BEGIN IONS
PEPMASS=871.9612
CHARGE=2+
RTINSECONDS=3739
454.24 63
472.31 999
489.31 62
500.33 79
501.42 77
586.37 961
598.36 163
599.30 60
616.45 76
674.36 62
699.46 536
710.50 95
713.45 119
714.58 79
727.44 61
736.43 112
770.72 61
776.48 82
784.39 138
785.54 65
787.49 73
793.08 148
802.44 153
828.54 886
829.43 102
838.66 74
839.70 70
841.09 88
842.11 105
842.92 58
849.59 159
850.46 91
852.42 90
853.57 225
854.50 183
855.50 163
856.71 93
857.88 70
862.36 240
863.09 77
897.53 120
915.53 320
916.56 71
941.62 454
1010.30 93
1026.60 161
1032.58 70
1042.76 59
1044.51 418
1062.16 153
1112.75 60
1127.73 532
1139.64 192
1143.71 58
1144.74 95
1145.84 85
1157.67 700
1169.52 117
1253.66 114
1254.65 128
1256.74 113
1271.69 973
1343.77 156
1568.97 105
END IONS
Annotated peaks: 472.31 -> y4, 586.37 -> y5, 699.46 -> y6, 828.54 -> y7, 941.62 -> y8, 1127.73 -> y9, 1256.74 -> y10, 1343.77 -> y11, 736.43 -> y12^2, 793.08 -> y13^2, 616.45 -> b6, 802.44 -> b7, 915.53 -> b8, 1044.51 -> b9, 1157.67 -> b10, 1271.69 -> b11, 1568.97 -> b14, 727.44 -> y12-18^2, 598.36 -> b6-18, 784.39 -> b7-18, 897.53 -> b8-18, 1026.60 -> b9-18, 1139.64 -> b10-18, 1253.66 -> b11-18, 1254.65 -> b11-17, 863.09 -> precursor-18^2, 829.43 -> y7 M+1, 916.56 -> b8 M+1
Peptide call: SAIQSEWLELNPSLR, secure, 99%
Bond coverage: 11 of 14
Protein: Carboxymethylenebutenolidase (BAE27_15515, Q0PL53)
Precursor neutral mass: 1741.908 Da
Order taken from the database: S1-A2, P12-L14

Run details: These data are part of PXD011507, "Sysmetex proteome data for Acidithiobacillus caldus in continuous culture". The origin of the sample is Acidithiobacillus caldus. The sample: strain: DSM 8584; genome: GCF_000175575.2; setting: axenic continuous culture, 38 °C; medium: Mackintosh basal salt medium with 5 mM potassium tetrathionate, pH 2.0. Digestion was done with trypsin. Fragmentation: CID; instrument: LTQ Orbitrap Elite. The fragment scans are low resolution (about ±0.5 m/z).